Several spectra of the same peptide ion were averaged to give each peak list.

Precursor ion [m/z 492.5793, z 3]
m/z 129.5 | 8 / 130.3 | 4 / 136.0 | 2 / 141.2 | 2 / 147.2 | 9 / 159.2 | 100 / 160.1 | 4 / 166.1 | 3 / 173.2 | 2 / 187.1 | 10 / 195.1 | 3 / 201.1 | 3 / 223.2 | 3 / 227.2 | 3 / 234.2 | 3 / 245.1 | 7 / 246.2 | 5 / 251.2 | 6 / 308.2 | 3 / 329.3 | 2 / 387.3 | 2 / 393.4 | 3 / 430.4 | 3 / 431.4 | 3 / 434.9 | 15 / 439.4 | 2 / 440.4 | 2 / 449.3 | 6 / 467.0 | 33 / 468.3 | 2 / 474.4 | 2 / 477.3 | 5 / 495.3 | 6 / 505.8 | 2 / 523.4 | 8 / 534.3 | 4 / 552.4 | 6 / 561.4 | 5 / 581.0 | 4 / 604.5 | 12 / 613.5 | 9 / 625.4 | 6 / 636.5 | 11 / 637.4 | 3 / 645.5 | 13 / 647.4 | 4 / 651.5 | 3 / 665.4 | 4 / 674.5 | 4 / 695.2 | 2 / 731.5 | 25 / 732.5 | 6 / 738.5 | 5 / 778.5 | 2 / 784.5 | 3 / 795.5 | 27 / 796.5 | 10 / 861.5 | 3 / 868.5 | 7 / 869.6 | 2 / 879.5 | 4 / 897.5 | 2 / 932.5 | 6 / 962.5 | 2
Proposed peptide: SVEDIHGLMTM(+15.99)VK (leaning, 75%) or SVEDIHGLM(+15.99)TMVK (doubtful, 20%)
Too few site-determining ions to place the modification firmly.
Species: Zea mays
Peak labels (top candidate): y1 at 147.2, a2 at 159.2, b2 at 187.1, y3 at 393.4, y8(2+) at 467.0, y4-NH3 at 477.3, y9(2+) at 523.4, y10(2+) at 581.0, y5 at 625.4, y11-H2O(2+) at 636.5, y11(2+) at 645.5, b12(2+) at 665.4, y7 at 795.5, y7 M+1 at 796.5, y8 at 932.5

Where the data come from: Derived from Zea mays. For these spectra the fragmentation method was HCD. MS2 resolution: low (0.5 m/z tolerance).